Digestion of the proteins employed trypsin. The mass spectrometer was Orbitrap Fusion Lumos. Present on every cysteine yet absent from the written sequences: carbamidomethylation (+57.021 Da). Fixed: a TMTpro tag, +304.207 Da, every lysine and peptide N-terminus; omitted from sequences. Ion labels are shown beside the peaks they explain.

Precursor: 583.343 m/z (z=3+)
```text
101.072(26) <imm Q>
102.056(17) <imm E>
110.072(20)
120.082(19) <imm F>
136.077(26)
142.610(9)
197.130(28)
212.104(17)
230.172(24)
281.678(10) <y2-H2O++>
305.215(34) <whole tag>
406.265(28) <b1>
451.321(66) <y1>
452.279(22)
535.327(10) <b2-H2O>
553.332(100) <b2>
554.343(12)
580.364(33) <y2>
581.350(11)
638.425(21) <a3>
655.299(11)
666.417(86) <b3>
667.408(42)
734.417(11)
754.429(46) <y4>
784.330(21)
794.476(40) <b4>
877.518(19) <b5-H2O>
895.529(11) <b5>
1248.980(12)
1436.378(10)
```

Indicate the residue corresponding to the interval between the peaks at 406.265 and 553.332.
The difference is 147.067, which corresponds to phenylalanine (F), residue mass 147.068.

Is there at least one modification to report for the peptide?
Modifications to report: none.

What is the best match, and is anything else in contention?
TFLQTVSSEK - secure

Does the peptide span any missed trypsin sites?
None.